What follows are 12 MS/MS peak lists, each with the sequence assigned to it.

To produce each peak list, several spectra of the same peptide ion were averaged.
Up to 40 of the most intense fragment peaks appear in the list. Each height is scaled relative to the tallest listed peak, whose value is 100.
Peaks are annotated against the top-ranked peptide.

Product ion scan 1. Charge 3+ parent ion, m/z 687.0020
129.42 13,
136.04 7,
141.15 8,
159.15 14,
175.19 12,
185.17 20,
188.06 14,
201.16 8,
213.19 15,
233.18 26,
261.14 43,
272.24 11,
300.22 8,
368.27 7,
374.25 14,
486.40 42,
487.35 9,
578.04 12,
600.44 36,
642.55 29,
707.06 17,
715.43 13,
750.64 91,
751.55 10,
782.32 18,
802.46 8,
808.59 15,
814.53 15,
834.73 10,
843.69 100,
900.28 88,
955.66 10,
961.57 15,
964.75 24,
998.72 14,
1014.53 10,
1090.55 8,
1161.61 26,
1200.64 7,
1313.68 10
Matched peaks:
843.69	y(14)++
750.64	y(13)++
900.28	y(15)++
261.14	b(2)
486.40	y(4)
600.44	y(15)+++
642.55	y(11)++
233.18	a(2)
964.75	y(16)++
707.06	y(12)++
159.15	immonium W
374.25	b(3)
998.72	y(9)
715.43	y(6)
175.19	y(1)
578.04	y(10)++
955.66	y(16)-H2O++
487.35	y(4) isotope
802.46	y(7)
368.27	y(3)-NH3
Top candidate: MELWSEERPVSNDTPLR, probability 0.99

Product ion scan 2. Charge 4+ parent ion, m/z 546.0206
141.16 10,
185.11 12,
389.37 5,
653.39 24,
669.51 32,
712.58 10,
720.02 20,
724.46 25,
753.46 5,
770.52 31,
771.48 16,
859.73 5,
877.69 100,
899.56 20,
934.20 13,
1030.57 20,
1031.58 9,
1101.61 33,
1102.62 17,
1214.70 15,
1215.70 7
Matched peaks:
877.69	y(17)++
1101.61	y(11)
669.51	y(7)
770.52	y(8)
720.02	y(14)++
899.56	y(9)
1030.57	y(10)
1102.62	y(11) isotope
771.48	y(8) isotope
1214.70	y(12)
934.20	y(18)++
1031.58	y(10) isotope
1215.70	y(12) isotope
753.46	y(8)-NH3
Top candidate: LNSIGEESHLAMETSGHGALK, probability 0.90

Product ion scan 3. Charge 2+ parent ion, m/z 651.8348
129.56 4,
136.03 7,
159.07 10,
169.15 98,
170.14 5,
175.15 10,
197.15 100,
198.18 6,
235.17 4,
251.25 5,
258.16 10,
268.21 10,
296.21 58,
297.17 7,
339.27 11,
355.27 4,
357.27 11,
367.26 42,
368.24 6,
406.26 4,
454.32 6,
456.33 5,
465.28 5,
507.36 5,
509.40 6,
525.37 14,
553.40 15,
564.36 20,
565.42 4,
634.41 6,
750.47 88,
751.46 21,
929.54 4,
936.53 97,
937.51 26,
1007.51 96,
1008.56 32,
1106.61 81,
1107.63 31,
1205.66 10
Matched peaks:
197.15	b(2)
169.15	a(2)
936.53	y(8)
1007.51	y(9)
750.47	y(7)
1106.61	y(10)
296.21	b(3)
367.26	b(4)
1008.56	y(9) isotope
1107.63	y(10) isotope
937.51	y(8) isotope
751.46	y(7) isotope
564.36	y(5)
553.40	b(5)
525.37	a(5)
339.27	a(4)
159.07	immonium W
268.21	a(3)
175.15	y(1)
1205.66	y(11)
368.24	b(4) isotope
634.41	b(6)-H2O
507.36	y(4)
406.26	y(3)
565.42	y(5) isotope
Top candidate: PVVAWVSGTC(+57.02)AR, probability 0.99

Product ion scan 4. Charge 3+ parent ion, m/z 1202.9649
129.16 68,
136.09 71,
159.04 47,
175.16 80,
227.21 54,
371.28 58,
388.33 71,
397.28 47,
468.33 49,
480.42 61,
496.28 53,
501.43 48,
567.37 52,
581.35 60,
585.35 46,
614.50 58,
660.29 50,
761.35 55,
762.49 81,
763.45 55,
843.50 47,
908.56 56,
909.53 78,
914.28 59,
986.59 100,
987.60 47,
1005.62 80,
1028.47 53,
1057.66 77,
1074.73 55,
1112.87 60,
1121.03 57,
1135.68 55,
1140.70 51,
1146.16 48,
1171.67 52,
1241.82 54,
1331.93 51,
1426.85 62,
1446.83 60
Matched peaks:
175.16	y(1)
136.09	immonium Y
388.33	y(3)
1446.83	y(12)
371.28	b(4)
614.50	y(5)
1074.73	y(9)
761.35	y(6)
227.21	b(2)
1140.70	b(11)
501.43	y(4)
843.50	b(8)
Top candidate: LLSGNKDDALLAYQIAFDLVENENQAFLLNVR, probability 0.90

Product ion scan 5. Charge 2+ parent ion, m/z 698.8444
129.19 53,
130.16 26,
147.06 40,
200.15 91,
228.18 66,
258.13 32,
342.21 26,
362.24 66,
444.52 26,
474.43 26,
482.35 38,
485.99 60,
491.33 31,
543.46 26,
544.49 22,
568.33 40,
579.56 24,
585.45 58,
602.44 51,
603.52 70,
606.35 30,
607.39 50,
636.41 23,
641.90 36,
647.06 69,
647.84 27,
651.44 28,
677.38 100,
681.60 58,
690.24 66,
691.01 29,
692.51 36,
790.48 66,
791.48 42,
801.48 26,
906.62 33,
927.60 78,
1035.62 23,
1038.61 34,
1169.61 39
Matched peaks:
677.38	y(6)
200.15	a(2)
927.60	y(8)
362.24	y(3)
690.24	parent-H2O++
790.48	y(7)
228.18	b(2)
585.45	y(10)++
129.19	y(1)-H2O
607.39	b(5)
147.06	y(1)
1169.61	y(10)
641.90	y(11)++
906.62	b(8)
491.33	y(4)
606.35	y(5)
342.21	b(3)
1035.62	b(9)
Top candidate: NLNQHLADESQK, probability 0.99

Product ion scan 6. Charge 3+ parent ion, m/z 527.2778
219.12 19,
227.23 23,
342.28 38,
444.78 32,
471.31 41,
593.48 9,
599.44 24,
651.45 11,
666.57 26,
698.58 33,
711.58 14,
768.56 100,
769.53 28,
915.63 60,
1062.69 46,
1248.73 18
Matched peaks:
768.56	y(7)
915.63	y(8)
1062.69	y(9)
698.58	y(12)++
769.53	y(7) isotope
1248.73	y(11)
711.58	y(6)
Top candidate: LAM(+15.99)GEFFGIKPPEK, probability 0.90

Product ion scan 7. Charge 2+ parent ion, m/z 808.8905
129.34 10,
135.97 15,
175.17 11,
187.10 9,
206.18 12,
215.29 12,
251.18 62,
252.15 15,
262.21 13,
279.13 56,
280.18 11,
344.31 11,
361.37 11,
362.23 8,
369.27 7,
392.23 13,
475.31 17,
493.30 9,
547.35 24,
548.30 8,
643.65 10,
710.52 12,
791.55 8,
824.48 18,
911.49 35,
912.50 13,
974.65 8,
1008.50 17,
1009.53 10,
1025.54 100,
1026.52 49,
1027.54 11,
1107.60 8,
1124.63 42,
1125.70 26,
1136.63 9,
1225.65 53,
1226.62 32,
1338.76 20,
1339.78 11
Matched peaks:
1025.54	y(9)
251.18	a(2)
279.13	b(2)
1225.65	y(11)
1026.52	y(9) isotope
1124.63	y(10)
911.49	y(8)
1226.62	y(11) isotope
1125.70	y(10) isotope
547.35	y(5)
1338.76	y(12)
824.48	y(7)
475.31	b(4)-H2O
1008.50	y(9)-NH3
912.50	y(8) isotope
262.21	y(2)
392.23	b(3)
710.52	y(6)
1339.78	y(12) isotope
344.31	y(3)-NH3
175.17	y(1)
361.37	y(3)
1009.53	y(9)-NH3 isotope
493.30	b(4)
548.30	y(5) isotope
1107.60	y(10)-NH3
Top candidate: MFLTVNSNYGEVSR, probability 0.99

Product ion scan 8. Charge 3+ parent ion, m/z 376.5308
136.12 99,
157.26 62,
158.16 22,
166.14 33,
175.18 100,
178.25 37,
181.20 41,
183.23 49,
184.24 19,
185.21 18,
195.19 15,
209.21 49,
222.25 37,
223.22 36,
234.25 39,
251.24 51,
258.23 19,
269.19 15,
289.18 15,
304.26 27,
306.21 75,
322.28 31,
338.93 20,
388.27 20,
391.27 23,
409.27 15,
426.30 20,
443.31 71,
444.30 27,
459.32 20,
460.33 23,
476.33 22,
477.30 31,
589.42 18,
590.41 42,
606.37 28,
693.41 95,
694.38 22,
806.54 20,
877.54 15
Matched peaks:
175.18	y(1)
136.12	immonium Y
693.41	y(5)
306.21	y(2)
443.31	y(3)
157.26	y(1)-H2O
251.24	b(2)
209.21	b(4)-H2O++
222.25	y(3)++
477.30	b(8)++
322.28	b(3)
606.37	y(4)
444.30	y(3) isotope
694.38	y(5) isotope
426.30	y(3)-NH3
806.54	y(6)
877.54	y(7)
289.18	y(2)-NH3
Top candidate: LHALSYHMR, probability 0.99

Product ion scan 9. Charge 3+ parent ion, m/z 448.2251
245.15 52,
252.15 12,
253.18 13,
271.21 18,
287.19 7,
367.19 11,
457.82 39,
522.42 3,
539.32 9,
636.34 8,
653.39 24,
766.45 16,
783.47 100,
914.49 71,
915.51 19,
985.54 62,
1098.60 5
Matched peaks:
783.47	y(6)
914.49	y(7)
985.54	y(8)
245.15	b(2)
457.82	y(7)++
653.39	y(5)-NH3
915.51	y(7) isotope
766.45	y(6)-NH3
367.19	y(9)+++
539.32	y(4)-NH3
287.19	y(2)-NH3
1098.60	y(9)
Top candidate: LMLAMLNHDER, probability 0.90

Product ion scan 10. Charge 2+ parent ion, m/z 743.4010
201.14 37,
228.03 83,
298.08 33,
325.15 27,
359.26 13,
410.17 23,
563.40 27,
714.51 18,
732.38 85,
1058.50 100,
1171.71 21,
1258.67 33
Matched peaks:
1058.50	y(9)
732.38	y(7)
228.03	b(2)
298.08	b(3)-NH3
1258.67	y(11)
563.40	a(5)
410.17	b(4)-H2O
1171.71	y(10)
714.51	y(7)-H2O
Top candidate: LNSLYYGISQLSK, probability 0.90

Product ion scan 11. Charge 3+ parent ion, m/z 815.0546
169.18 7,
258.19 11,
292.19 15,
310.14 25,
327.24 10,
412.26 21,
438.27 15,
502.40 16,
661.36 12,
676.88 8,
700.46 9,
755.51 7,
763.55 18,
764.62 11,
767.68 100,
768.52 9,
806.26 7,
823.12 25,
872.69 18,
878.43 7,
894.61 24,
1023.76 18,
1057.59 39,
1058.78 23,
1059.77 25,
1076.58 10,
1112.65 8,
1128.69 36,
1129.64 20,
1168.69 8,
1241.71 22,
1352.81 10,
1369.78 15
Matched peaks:
1057.59	y(8)
1128.69	y(9)
823.12	y(14)++
310.14	b(3)-NH3
894.61	y(7)
1058.78	y(8) isotope
1241.71	y(10)
412.26	y(3)
1129.64	y(9) isotope
763.55	y(6)
1023.76	y(19)++
872.69	y(15)++
502.40	b(11)++
438.27	b(5)-NH3
1369.78	y(11)
258.19	y(2)-NH3
764.62	y(6) isotope
327.24	b(3)
1352.81	y(11)-NH3
700.46	b(8)
Top candidate: NPDAGSSAVM(+15.99)GAQIAYMITHHQK, probability 0.99

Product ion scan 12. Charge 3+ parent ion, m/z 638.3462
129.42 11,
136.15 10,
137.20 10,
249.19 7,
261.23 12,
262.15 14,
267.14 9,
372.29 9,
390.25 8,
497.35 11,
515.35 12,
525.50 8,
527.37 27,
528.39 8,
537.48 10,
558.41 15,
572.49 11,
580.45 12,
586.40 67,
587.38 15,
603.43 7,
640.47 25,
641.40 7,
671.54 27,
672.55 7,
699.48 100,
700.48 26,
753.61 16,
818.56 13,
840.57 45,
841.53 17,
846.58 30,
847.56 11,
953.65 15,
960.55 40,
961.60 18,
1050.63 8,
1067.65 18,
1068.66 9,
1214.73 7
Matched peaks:
699.48	b(7)
586.40	b(6)
840.57	y(7)
960.55	b(9)
846.58	b(8)
671.54	a(7)
527.37	y(4)
700.48	b(7) isotope
640.47	y(5)
1067.65	y(9)
961.60	b(9) isotope
841.53	y(7) isotope
753.61	y(6)
558.41	a(6)
953.65	y(8)
587.38	b(6) isotope
261.23	y(2)
515.35	b(5)
497.35	b(5)-H2O
847.56	b(8) isotope
537.48	b(10)++
372.29	y(3)-H2O
1068.66	y(9) isotope
528.39	y(4) isotope
390.25	y(3)
525.50	y(9)-H2O++
1050.63	y(9)-NH3
1214.73	y(10)
249.19	b(5)-H2O++
641.40	y(5) isotope
Top candidate: RDAATALFNLSILHENK, probability 0.99

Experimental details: Origin (species): Zea mays. These are HCD spectra. Fragment tolerance: 0.5 m/z.